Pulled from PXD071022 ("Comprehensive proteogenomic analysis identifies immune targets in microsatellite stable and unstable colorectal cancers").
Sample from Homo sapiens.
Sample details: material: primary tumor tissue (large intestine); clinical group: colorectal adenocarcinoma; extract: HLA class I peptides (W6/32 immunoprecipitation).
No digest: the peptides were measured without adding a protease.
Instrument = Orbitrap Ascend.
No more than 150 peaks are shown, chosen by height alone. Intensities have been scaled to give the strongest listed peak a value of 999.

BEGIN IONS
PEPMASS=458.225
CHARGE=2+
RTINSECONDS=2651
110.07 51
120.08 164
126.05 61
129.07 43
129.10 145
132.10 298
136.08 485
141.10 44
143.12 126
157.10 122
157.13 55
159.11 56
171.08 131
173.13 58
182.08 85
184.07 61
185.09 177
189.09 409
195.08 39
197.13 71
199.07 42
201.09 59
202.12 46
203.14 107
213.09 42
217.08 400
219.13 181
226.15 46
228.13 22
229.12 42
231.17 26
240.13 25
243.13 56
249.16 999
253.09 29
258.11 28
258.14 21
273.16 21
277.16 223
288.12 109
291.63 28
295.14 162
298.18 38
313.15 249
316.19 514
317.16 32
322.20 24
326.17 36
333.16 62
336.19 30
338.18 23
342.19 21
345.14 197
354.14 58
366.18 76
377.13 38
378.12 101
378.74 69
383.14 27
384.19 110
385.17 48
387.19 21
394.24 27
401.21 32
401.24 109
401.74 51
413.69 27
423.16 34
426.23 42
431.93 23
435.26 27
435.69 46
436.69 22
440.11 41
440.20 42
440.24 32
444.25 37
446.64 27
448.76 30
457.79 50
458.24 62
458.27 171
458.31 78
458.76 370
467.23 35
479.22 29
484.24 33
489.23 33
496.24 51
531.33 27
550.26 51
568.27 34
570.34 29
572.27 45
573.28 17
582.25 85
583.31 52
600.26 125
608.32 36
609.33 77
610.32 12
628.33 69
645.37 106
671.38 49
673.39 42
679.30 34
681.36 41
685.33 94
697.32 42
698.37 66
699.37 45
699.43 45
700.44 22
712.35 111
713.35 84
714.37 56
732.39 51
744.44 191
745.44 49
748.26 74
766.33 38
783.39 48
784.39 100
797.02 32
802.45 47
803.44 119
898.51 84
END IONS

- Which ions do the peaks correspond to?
  316.19 y3
189.09 a2
217.08 b2
132.10 y1
313.15 int(PSQ)
219.13 y2
295.14 int(PSQ-H2O)
600.26 b6
384.19 int(APSQ)
288.12 b3
582.25 b6-H2O
628.33 y6
385.17 b4
199.07 b2-H2O
426.23 y4-H2O
697.32 b7
681.36 y7-H2O
298.18 y3-H2O
766.33 b8-H2O
444.25 y4
679.30 b7-H2O

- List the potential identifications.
  #1 SEAPSQPSL (prob. 99%)

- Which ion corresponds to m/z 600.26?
  The peak at m/z 600.26 comes from b6, that is, the first 6 residues (SEAPSQ), charge 1+.

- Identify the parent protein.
  DNA-binding protein SMUBP-2 (IGHMBP2, P38935), residues 704 to 712.

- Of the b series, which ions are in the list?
  b2, b3, b4, b6 and b7.